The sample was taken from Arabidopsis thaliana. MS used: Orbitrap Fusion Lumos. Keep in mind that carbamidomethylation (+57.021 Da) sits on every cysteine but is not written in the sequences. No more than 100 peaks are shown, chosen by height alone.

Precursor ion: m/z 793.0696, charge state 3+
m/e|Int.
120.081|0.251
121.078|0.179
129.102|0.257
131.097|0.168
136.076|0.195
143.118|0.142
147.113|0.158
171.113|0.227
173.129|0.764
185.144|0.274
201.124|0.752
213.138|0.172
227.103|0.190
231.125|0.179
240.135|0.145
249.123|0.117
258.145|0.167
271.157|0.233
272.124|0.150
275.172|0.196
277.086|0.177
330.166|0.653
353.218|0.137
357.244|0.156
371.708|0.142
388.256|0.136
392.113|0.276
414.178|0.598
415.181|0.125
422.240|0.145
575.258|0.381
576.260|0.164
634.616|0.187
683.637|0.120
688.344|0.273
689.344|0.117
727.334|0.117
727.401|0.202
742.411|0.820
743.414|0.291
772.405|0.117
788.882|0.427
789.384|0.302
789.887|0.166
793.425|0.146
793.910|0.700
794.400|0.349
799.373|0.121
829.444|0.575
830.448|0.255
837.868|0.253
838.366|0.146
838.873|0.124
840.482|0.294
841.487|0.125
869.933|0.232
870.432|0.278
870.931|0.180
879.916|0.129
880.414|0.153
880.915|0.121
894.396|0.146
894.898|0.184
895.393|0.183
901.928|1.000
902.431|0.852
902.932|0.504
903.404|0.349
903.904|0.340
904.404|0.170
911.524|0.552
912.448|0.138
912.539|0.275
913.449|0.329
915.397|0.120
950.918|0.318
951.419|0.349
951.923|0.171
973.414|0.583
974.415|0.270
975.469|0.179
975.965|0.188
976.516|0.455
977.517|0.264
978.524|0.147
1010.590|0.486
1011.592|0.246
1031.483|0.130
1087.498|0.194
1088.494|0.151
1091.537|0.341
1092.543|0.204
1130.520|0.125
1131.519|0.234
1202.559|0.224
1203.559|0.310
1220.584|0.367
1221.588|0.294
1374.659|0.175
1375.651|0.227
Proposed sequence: AAELKDVLAVM[+15.9949]EDFSPEQLGAK (99%)
Modifications: oxidation on M11; Precursor error: -0.5 ppm; Explained intensity: 33%; Protein's organism: Arabidopsis thaliana; Neutral mass: 2376.187 Da; Stretches of unproven order: A1-E3, L4-V7, P16-Q18, G20-A21
Ions assigned: {"120.081": "imm(F)", "129.102": "y(1)-H2O", "147.113": "y(1)", "201.124": "y(2)-NH3", "258.145": "y(3)-NH3", "272.124": "b(3)", "275.172": "y(3)", "371.708": "y(7)++", "388.256": "y(4)", "392.113": "int(M[+15.9949]ED)", "727.401": "b(7)", "742.411": "y(7)", "743.414": "y(7) iso1", "829.444": "y(8)", "830.448": "y(8) iso1", "840.482": "b(8)", "841.487": "b(8) iso1", "911.524": "b(9)", "912.539": "b(9) iso1", "976.516": "y(9)", "977.517": "y(9) iso1", "978.524": "y(9) iso2", "1010.590": "b(10)", "1011.592": "b(10) iso1", "1091.537": "y(10)", "1092.543": "y(10) iso1", "1203.559": "y(11)-NH3", "1220.584": "y(11)", "1221.588": "y(11) iso1"}